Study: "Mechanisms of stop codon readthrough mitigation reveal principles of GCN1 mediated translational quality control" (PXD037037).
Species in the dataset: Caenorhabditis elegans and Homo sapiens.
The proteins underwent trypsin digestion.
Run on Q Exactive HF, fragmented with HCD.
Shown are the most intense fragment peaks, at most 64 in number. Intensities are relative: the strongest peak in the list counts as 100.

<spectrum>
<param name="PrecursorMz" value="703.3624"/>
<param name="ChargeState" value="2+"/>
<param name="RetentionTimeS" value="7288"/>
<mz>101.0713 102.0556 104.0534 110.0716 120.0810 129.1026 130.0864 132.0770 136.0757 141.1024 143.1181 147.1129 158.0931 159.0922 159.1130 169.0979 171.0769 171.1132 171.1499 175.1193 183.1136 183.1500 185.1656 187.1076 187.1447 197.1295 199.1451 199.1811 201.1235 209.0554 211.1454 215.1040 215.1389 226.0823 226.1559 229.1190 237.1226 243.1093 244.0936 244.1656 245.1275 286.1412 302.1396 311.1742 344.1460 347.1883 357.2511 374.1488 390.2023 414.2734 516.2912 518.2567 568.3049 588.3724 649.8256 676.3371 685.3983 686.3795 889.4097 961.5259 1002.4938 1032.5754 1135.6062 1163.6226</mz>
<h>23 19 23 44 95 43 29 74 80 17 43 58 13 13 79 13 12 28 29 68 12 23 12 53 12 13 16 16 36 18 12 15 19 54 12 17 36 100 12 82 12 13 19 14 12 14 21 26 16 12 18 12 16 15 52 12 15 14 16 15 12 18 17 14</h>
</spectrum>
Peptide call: NQMASQFLELPK
Assignment confidence: 0.99
Calculated mass: 1404.7071 Da; Cleavages seen: 6 of 11; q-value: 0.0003; Protein: WD_REPEATS_REGION domain-containing protein (snrp-40.2, O02097); Precursor neutral mass: 1404.710 Da
Assigned peaks: 243.1093 is b2; 120.0810 is immonium F; 244.1656 is y2; 147.1129 is y1; 226.0823 is b2-NH3; 129.1026 is y1-H2O; 130.0864 is y1-NH3; 374.1488 is b3; 101.0713 is immonium Q; 104.0534 is immonium M; 357.2511 is y3; 102.0556 is immonium E; 1032.5754 is y9; 390.2023 is int FLE; 961.5259 is y8; 1163.6226 is y10; 226.1559 is y2-H2O